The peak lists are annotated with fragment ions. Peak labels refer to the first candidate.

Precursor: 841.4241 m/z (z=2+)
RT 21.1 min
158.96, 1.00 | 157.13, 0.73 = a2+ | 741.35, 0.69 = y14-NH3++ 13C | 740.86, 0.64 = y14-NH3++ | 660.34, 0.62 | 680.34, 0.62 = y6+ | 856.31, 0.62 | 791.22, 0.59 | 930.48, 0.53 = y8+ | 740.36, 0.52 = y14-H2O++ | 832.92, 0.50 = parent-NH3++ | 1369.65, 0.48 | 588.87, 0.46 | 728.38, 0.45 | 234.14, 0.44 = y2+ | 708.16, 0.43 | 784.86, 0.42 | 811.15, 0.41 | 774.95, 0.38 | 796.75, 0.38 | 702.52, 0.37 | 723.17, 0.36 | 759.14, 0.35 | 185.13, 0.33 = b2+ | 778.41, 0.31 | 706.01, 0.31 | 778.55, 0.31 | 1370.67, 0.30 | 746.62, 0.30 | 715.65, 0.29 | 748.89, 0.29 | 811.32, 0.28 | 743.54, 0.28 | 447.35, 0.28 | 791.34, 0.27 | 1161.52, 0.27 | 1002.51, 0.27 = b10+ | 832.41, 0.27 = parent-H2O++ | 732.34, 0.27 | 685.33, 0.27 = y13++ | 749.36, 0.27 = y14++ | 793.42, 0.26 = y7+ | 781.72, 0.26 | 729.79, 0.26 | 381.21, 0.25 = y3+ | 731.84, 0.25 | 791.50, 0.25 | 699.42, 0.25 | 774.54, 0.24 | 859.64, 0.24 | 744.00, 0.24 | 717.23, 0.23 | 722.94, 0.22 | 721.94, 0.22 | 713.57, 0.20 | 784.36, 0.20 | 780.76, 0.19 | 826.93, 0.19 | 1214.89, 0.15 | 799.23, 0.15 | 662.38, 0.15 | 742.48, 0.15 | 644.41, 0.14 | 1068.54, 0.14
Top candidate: AIQGGTSHHLGQNFSK
Confidence: strong
PTMs: none; Calculated monoisotopic mass: 1680.8332 Da; Precursor error: +0.3 ppm; Explained intensity: 30%; Bond coverage: 7 of 15; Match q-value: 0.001; From protein: Bifunctional glutamate/proline--tRNA ligase (EPRS1, P07814); Protein positions: 1235-1250; Organism: Homo sapiens; Residues whose order the peaks leave open: A1-I2, G4-H8, G11-N13, S15-K16

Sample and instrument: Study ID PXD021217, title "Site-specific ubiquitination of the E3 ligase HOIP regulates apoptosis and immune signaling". The sample analysed here came from Homo sapiens. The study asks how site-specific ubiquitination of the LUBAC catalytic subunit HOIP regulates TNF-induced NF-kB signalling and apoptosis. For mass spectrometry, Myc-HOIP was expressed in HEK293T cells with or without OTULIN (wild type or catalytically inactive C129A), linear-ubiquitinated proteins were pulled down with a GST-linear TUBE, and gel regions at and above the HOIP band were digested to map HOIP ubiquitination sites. Sample details: strain: HEK293T; material: cells; extract: GST-linear TUBE pulldown, in-gel tryptic digest. Proteins were subjected to digestion with trypsin. MS2 spectra: HCD, acquired on Q Exactive.